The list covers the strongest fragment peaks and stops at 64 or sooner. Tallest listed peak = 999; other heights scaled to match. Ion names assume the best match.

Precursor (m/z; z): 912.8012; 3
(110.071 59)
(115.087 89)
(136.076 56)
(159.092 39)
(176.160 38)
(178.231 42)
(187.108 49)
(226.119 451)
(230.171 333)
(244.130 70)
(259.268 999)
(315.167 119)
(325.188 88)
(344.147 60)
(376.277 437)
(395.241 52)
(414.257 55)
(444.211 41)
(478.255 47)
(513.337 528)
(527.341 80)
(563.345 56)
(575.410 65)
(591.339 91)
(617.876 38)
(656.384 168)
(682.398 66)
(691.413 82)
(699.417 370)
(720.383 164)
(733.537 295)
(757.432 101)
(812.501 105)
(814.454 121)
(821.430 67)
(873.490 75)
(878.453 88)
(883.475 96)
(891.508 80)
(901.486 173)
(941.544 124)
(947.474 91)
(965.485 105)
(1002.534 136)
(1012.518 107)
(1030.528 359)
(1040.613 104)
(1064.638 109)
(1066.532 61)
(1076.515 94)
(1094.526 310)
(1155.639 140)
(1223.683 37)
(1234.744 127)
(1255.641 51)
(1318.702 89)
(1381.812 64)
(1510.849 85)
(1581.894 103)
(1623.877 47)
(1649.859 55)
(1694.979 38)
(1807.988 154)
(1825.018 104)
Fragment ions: 110.071 -> imm H; 136.076 -> imm Y; 159.092 -> imm W; 230.171 -> cleaved tag; 325.188 -> internal PQV; 344.147 -> internal N[+0.9840]VE; 376.277 -> y(1); 414.257 -> b(2)-64; 478.255 -> b(2); 513.337 -> y(2); 527.341 -> b(3)-64; 563.345 -> a(3); 591.339 -> b(3); 656.384 -> b(4)-64; 699.417 -> y(3); 720.383 -> b(4); 757.432 -> b(5)-64; 812.501 -> y(4); 814.454 -> b(6)-64; 821.430 -> b(5); 878.453 -> b(6); 901.486 -> b(7)-64; 941.544 -> y(5); 947.474 -> b(7)-18; 965.485 -> b(7); 1030.528 -> b(8)-64; 1040.613 -> y(6); 1066.532 -> a(8); 1076.515 -> b(8)-18; 1094.526 -> b(8); 1155.639 -> y(7); 1255.641 -> b(10)-64; 1318.702 -> y(8)
Peptide call: [+229.1629]-M[+15.9949]TIETGSEPQVYN[+0.9840]VEIWHK[+229.1629], probability 0.99
PTMs: a TMT 6/10/11-plex tag on the N-terminus, oxidation on M1, deamidation on N13 and a TMT 6/10/11-plex tag on K19; Molecular formula: C117[13C]8H192N26[15N]2O38S; Monoisotopic mass: 2735.3882 Da; Matched intensity: 55%; Cleavages seen: 15 of 18; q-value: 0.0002; Protein: Sporulation protein YdcC (ydcC, P96619); Residues: 52-70; Precursor neutral mass: 2735.382 Da; Order not shown by the fragments: M1-T2, P9-V11

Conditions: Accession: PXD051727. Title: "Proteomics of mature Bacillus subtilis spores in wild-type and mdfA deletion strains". The sample comes from Bacillus subtilis PY79. Experimental condition: strain: PY79; material: mature spores; extract: high pH reversed-phase peptide fraction; fraction: 3. Proteins were proteolysed with trypsin. For these measurements the instrument was Orbitrap Fusion.